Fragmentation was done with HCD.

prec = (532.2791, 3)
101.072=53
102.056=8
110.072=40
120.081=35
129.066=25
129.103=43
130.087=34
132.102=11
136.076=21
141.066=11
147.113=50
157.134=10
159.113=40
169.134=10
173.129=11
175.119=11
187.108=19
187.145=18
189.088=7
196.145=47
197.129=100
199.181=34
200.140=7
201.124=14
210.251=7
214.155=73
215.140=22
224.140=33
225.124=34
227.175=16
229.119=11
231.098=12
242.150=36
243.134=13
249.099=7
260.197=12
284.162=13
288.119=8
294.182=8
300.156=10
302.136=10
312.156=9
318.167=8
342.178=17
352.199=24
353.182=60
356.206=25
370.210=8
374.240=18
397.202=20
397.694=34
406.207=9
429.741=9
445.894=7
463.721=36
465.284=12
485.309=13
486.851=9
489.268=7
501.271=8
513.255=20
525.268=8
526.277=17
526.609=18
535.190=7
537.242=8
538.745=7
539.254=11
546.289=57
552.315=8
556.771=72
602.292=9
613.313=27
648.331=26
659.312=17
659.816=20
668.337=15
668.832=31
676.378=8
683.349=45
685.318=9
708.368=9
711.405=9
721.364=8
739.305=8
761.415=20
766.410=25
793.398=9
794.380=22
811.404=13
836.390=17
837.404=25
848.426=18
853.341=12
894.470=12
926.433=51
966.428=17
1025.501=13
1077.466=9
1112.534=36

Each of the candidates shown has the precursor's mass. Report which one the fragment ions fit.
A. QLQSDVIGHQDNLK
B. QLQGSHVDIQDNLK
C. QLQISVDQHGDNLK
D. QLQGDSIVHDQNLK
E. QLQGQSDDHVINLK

Answer: C (QLQISVDQHGDNLK).

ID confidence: secure, 99%
Peaks accounted for: y1 +K at 147.11, y2 +L at 260.20, y3 +N at 374.24, y4 +D at 489.27, y5 +G at 546.29, y6 +H at 683.35, y6^2+ at 342.18, y7 +Q at 811.40, y7^2+ at 406.21, y8 +D at 926.43, y8^2+ at 463.72, y9 +V at 1025.50, y9^2+ at 513.26, y10 +S at 1112.53, y10^2+ at 556.77, y11^2+ +I at 613.31, b2 +QL at 242.15, b3 +Q at 370.21, b9^2+ at 525.27, y1-H2O at 129.10, y1-NH3 at 130.09, y7-H2O at 793.40, y7-NH3 at 794.38, y7-H2O^2+ at 397.20, y7-NH3^2+ at 397.69, y12-H2O^2+ at 668.34, y12-NH3^2+ at 668.83, b2-H2O at 224.14, b2-NH3 at 225.12, b3-H2O at 352.20, b3-NH3 at 353.18, b4-H2O at 465.28, b5-H2O at 552.32, b7-H2O at 766.41, b8-H2O at 894.47, b11-H2O^2+ at 602.29, b12-H2O^2+ at 659.31, a1 at 101.07, a2 at 214.16, p-H2O^3+ at 526.28, internal SV-CO at 159.11, internal IS-CO at 173.13, internal SV at 187.11, internal IS at 201.12, internal SVD at 302.14, imm. H at 110.07, p-H2O^3+ M+1 at 526.61, b12-H2O^2+ M+1 at 659.82